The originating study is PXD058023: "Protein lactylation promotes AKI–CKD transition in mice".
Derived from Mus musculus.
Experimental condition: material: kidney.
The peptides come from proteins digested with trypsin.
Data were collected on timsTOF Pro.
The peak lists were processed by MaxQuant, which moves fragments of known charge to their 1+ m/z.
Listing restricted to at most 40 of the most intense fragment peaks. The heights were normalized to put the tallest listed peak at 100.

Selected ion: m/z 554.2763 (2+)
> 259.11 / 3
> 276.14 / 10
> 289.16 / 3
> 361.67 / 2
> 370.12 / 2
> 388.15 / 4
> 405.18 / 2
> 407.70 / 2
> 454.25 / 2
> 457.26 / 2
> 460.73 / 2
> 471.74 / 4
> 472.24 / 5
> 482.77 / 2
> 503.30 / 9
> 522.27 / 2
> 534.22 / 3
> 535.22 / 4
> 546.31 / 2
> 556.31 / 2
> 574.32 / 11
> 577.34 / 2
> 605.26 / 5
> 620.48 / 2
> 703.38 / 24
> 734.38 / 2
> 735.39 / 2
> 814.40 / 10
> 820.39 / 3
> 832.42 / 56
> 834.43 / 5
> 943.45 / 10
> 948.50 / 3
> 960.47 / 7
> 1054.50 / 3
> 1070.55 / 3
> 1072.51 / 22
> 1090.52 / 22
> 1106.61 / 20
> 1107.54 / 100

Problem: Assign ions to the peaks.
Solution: 289.16 is y2, 503.30 is y3, 574.32 is y4, 703.38 is y5, 832.42 is y6, 960.47 is y7, 276.14 is b2, 405.18 is b3, 534.22 is b4, 605.26 is b5, 814.40 is y6-18, 407.70 is y6-18^2, 943.45 is y7-17, 471.74 is y7-18^2, 472.24 is y7-17^2, 259.11 is b2-17, 388.15 is b3-17, 1107.54 is parent

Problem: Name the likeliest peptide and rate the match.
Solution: {"FQEEAK(+86.04)NR": 0.90}

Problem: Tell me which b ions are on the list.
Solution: b2, b3, b4 and b5.

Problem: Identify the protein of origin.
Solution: Threonine--tRNA ligase 1, cytoplasmic (Tars1, Q9D0R2), residues 313 to 320.

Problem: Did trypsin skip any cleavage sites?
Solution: No missed sites.